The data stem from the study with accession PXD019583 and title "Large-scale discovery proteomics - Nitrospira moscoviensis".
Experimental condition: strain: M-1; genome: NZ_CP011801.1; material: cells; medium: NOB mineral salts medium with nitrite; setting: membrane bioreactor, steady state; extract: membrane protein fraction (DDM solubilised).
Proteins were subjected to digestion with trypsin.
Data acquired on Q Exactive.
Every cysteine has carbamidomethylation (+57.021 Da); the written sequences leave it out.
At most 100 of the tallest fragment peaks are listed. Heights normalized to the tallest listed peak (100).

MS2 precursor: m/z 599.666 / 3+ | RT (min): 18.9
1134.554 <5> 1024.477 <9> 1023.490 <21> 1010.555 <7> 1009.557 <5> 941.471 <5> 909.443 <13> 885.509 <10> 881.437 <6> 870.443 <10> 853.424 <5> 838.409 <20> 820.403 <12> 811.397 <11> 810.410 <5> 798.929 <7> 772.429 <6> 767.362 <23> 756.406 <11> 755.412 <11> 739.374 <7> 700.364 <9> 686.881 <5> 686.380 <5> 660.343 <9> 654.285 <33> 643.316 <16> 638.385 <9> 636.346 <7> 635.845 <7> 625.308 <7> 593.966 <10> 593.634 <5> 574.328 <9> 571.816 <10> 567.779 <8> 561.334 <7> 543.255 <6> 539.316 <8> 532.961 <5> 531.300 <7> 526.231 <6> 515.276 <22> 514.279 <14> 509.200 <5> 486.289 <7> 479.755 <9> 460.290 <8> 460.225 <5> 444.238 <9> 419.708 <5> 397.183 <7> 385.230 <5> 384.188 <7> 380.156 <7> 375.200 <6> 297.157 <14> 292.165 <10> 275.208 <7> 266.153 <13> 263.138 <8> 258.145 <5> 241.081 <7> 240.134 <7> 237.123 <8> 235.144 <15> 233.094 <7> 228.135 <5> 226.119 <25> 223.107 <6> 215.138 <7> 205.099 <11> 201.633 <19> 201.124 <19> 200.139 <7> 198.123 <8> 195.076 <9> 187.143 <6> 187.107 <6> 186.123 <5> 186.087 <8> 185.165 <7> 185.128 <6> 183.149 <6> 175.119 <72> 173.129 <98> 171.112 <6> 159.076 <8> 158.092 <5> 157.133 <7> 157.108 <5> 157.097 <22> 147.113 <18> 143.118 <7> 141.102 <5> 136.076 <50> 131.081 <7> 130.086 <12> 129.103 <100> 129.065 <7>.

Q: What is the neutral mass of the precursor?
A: 1795.976 Da. Working: subtract the proton mass 1.00728 from the m/z, then multiply by 3.

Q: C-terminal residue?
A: K, lysine.

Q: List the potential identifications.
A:
#1 TVPQAYKELEVTYKK | 99%

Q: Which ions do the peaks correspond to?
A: 129.103 = y1-H2O, 173.129 = a2, 136.076 = Y immonium, 201.124 = b2, 147.113 = y1, 643.316 = b6-NH3, 297.157 = int PQA, 130.086 = y1-NH3, 660.343 = b6, 638.385 = y5, 539.316 = y4, 798.929 = y13++, 275.208 = y2, 532.961 = y13+++, 686.881 = y11++ isotope, 1009.557 = y8, 686.380 = y11++